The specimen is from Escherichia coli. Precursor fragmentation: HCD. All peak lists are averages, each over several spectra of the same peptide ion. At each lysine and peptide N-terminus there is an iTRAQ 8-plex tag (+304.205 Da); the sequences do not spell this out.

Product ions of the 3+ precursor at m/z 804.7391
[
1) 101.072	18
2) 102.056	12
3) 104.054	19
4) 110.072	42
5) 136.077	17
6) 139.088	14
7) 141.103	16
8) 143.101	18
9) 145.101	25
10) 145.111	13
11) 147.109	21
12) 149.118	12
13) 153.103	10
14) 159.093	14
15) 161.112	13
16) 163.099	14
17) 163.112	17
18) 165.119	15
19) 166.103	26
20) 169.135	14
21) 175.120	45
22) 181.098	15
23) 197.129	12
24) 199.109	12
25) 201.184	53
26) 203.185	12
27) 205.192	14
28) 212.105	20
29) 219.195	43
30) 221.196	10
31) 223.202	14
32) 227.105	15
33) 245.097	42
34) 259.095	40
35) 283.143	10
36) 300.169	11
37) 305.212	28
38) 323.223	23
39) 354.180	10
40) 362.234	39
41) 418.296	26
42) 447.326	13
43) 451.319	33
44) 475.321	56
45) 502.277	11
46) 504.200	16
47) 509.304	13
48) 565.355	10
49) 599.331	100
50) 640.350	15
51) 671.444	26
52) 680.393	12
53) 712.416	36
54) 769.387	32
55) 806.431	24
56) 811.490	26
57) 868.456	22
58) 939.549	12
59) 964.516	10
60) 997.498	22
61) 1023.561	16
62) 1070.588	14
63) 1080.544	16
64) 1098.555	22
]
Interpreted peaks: y1+ (175.120) | y6+ (502.277) | y7+ (599.331) | y7++ (300.169) | y8+ (712.416) | y9+ (811.490) | y10+ (939.549) | y11+ (1070.588) | b1+ (362.234) | b2+ (509.304) | b3+ (640.350) | b4+ (769.387) | b5+ (868.456) | b6+ (997.498) | b7+ (1098.555) | b7-H2O+ (1080.544) | internal PGG (212.105) | internal PGGA (283.143) | internal PGGAA (354.180) | internal PM[Oxidation]MQ (504.200) | imm. Q (101.072) | imm. E (102.056) | imm. M (104.054) | intact tag (305.212)
Best candidate: GFMEVETPM[Oxidation]MQVIPGGAAAR
Probability correct: 0.85
Not ruled out: GFMEVETPMM[Oxidation]QVIPGGAAAR, probability 0.10
Localization is not certain.
Cleavages seen: 14 of 19 | Taxon: Escherichia coli